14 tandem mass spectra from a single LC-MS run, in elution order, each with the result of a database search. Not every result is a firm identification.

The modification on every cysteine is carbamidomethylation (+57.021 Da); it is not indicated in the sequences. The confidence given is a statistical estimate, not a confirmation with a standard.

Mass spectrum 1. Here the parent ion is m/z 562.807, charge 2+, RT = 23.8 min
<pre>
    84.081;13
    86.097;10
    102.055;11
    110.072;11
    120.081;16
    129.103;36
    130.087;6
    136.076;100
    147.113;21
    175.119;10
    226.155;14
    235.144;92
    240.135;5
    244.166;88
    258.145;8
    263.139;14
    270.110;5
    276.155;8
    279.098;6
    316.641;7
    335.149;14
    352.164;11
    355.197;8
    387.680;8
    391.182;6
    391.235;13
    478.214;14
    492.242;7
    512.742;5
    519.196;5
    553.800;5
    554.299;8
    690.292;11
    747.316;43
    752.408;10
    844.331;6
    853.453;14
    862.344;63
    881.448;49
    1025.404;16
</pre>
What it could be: {"RPNAELAEPK": "likely"}
Interpreted peaks: 84.081 (imm(K-NH3)), 86.097 (imm(L/I)), 102.055 (imm(E)), 129.103 (y1-H2O), 130.087 (y1-NH3), 147.113 (y1), 226.155 (y2-H2O), 244.166 (y2), 355.197 (y3-H2O), 553.800 (prec-H2O²⁺), 554.299 (prec-NH3²⁺), 752.408 (b7), 853.453 (y8-H2O), 881.448 (b8)
Likely co-fragmented peptide: VYDGPDSDEK/2 at m/z 562.74, with 263.139 (b2), 276.155 (y2), 391.182 (y3), 478.214 (y4), 690.292 (y6), 747.316 (y7), 862.344 (y8), 1025.404 (y9)

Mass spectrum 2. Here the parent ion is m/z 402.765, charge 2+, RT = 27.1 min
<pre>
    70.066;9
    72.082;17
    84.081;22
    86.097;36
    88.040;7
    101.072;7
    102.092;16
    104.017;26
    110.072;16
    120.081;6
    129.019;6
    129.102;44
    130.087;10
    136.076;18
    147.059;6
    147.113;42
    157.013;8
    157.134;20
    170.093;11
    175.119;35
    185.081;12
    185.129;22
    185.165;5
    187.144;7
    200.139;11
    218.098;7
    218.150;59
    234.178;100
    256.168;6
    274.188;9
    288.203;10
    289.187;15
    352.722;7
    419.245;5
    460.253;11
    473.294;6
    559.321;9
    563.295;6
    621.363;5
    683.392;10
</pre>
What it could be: not identified

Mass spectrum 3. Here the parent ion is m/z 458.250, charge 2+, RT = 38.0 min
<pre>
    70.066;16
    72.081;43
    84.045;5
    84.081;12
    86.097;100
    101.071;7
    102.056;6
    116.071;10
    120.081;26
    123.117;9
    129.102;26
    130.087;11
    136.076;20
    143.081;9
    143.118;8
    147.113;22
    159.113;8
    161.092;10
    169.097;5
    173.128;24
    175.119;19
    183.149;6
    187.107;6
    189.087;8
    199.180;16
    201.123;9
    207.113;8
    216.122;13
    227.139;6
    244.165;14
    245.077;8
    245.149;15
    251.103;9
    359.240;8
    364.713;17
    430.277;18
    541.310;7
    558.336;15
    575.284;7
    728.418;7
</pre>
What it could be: {"EDIQAAIR": "probable"}
Modifications: none
Chemical formula: C38H66N12O14
Monoisotopic mass: 914.4821 Da
Matched intensity: 33%
Interpreted peaks: 84.045 (imm(E-H2O)), 86.097 (imm(L/I)), 101.071 (imm(Q)), 102.056 (a1), 175.119 (y1), 245.077 (b2), 359.240 (y3), 430.277 (y4), 541.310 (y5-NH3), 558.336 (y5)

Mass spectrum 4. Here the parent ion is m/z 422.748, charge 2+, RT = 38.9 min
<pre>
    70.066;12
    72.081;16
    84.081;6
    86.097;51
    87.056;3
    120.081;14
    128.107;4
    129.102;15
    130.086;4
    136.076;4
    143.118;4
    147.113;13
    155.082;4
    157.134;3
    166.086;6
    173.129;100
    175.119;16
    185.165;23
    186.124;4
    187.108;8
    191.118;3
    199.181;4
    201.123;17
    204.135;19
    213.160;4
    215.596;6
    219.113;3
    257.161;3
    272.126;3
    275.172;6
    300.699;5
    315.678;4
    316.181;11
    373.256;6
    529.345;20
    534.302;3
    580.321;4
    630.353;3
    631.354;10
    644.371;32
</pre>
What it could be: {"SIDGVVVR": "likely"}
Interpreted peaks: 72.081 (imm(V)), 86.097 (imm(L/I)), 173.129 (a2), 175.119 (y1), 201.123 (b2), 257.161 (y2-NH3), 272.126 (internal DGV), 373.256 (y3), 529.345 (y5), 644.371 (y6)

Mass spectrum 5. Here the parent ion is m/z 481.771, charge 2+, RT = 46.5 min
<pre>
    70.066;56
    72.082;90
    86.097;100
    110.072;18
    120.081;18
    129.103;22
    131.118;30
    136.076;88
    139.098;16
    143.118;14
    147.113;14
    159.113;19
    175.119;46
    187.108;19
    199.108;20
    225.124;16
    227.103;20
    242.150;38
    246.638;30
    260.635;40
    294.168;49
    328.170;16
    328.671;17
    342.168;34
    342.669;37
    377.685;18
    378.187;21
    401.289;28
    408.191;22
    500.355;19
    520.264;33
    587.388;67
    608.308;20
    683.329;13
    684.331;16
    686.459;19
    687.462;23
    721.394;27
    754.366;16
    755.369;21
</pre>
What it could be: {"VAALTVNM[+15.9949]K": "possible"}
Interpreted peaks: 72.082 (imm(V)), 86.097 (imm(L/I)), 129.103 (y1-H2O), 143.118 (a2), 147.113 (y1), 242.150 (b3), 408.191 (y3), 608.308 (y5), 721.394 (y6)
Likely co-fragmented peptide: RHPEYAVSVLLR/3 at m/z 480.61, with 175.119 (y1), 294.168 (b2), 401.289 (y3), 500.355 (y4), 520.264 (b4), 587.388 (y5), 683.329 (b5), 686.459 (y6), 754.366 (b6)

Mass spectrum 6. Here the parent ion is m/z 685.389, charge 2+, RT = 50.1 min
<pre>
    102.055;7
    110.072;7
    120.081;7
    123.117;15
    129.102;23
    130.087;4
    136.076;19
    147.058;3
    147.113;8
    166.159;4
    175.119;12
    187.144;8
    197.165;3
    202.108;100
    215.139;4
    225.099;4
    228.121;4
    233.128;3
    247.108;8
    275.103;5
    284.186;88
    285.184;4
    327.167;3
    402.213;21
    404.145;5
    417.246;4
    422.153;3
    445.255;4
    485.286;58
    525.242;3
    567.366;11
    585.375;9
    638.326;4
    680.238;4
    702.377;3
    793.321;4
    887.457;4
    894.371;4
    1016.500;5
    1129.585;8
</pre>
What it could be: no reliable match

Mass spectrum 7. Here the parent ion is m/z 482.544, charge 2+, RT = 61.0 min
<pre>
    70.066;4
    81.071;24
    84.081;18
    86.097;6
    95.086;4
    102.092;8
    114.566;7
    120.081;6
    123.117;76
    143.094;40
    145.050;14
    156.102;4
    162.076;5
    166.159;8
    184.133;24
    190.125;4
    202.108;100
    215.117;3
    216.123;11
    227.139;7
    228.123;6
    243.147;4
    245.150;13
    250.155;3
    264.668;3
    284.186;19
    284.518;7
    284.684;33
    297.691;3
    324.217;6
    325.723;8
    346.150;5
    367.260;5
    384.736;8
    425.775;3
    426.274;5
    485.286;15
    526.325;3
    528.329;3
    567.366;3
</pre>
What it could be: unassigned

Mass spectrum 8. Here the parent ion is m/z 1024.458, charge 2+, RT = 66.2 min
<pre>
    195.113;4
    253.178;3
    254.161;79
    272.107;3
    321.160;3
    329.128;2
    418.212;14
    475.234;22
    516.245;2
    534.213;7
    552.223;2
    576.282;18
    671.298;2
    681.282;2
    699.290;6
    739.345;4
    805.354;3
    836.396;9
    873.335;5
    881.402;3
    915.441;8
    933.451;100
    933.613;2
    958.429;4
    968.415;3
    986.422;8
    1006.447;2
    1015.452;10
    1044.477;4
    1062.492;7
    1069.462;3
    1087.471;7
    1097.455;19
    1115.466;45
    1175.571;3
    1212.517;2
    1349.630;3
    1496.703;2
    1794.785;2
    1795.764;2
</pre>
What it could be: unknown

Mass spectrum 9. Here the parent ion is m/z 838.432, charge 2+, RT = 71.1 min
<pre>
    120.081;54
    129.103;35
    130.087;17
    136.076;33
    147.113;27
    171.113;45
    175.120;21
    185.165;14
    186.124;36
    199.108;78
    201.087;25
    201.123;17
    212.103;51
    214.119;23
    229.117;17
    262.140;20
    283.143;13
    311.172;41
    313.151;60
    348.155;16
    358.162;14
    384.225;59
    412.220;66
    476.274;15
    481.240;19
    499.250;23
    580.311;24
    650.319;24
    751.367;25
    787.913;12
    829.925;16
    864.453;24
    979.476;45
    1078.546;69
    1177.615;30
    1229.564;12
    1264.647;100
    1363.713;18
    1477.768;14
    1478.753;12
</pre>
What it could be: unidentified

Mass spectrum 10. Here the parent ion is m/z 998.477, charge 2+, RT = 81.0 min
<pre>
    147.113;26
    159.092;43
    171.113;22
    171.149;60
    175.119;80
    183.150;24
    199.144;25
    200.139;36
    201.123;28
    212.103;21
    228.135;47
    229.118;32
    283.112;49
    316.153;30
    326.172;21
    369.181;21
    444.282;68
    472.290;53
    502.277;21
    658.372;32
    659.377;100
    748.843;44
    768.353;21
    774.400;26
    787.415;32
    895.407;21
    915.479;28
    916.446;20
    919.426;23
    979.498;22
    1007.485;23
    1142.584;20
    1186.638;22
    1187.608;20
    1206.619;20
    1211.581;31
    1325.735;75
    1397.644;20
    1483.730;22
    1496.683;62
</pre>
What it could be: {"SLDLAPGMGFLSTSNDGSAR": "likely"}
Interpreted peaks: 175.119 (y1), 201.123 (b2), 316.153 (b3), 748.843 (y15²⁺), 1007.485 (y10), 1211.581 (y12), 1496.683 (y15)

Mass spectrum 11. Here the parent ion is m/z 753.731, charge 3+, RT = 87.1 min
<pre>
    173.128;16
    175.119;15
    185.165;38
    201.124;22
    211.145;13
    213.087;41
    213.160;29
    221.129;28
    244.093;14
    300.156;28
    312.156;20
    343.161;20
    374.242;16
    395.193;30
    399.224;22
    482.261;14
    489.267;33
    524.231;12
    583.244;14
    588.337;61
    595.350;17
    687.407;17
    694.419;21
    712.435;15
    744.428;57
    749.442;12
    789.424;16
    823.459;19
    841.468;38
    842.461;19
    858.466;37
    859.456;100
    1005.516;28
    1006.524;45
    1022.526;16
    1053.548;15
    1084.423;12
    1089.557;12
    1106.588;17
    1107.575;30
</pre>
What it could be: unknown
Some peaks fit a peptide that may have been co-isolated: VLGELTVEPDVTFNGVVDQVK/3 at m/z 753.40, with 213.160 (b2), 374.242 (y3), 399.224 (b4), 489.267 (y4), 588.337 (y5), 687.407 (y6), 744.428 (y7), 841.468 (b8), 858.466 (y8), 1053.548 (b10), 1106.588 (y10)

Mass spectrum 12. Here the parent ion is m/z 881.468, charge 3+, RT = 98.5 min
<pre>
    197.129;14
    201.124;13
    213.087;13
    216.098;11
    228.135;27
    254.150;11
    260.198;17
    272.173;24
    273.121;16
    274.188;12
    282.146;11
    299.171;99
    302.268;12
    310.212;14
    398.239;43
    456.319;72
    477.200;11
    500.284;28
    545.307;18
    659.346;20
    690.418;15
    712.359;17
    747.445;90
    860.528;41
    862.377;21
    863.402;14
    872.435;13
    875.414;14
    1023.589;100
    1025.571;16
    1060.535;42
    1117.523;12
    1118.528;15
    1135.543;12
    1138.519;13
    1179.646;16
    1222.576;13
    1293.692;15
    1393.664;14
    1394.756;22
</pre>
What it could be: {"AVQVFNPDYTITNGVYLGSFPVLK": "confident"}
Modifications: none
Chemical formula: C125H188N28O35
Monoisotopic mass: 2641.3792 Da
Matched intensity: 69%
Organism: Ectocarpus siliculosus
Interpreted peaks: 197.129 (internal PV), 213.087 (internal PD), 216.098 (internal TN), 228.135 (internal VQ), 260.198 (y2), 273.121 (internal TNG), 282.146 (b3-NH3), 299.171 (b3), 310.212 (internal PVL), 398.239 (b4), 456.319 (y4), 477.200 (internal PDYT), 545.307 (b5), 659.346 (b6), 690.418 (y6), 747.445 (y7), 860.528 (y8), 1023.589 (y9), 1117.523 (b10-H2O), 1118.528 (b10-NH3), 1135.543 (b10), 1394.756 (y13)

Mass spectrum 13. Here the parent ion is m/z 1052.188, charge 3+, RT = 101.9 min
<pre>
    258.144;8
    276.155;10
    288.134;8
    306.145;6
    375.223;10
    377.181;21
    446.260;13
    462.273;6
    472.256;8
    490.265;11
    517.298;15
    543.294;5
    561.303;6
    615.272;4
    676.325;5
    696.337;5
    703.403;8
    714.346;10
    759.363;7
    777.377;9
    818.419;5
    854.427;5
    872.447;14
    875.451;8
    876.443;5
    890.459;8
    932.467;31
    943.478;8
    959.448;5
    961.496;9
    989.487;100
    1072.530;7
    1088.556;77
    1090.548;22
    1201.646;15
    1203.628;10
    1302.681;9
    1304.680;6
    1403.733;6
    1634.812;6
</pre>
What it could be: none found

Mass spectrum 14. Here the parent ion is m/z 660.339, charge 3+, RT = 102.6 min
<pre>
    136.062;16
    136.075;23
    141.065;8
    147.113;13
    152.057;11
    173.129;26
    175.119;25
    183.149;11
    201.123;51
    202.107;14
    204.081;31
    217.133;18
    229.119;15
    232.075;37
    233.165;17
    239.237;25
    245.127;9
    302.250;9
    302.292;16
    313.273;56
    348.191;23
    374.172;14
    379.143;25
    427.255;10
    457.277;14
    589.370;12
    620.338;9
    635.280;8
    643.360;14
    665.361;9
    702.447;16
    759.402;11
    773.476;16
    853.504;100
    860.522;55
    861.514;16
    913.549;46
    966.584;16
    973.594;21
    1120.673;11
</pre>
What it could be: {"CAFPFENFLPLFHLAR": "probable"}
Modifications: only the fixed ones
Chemical formula: C96H135N23O21S
Monoisotopic mass: 1977.9924 Da
Matched intensity: 30%
Organism: Ectocarpus siliculosus
Interpreted peaks: 175.119 (y1), 204.081 (a2), 232.075 (b2), 374.172 (internal PFE), 379.143 (b3), 427.255 (y7²⁺), 635.280 (internal PFENF), 853.504 (y7), 966.584 (y8)

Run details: Origin (species): Ectocarpus siliculosus. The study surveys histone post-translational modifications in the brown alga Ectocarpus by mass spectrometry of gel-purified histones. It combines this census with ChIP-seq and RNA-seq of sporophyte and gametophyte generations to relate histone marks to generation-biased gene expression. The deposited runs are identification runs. Protein digestion was performed with trypsin. The instrument in this experiment was Q Exactive HF-X; ions were fragmented by HCD.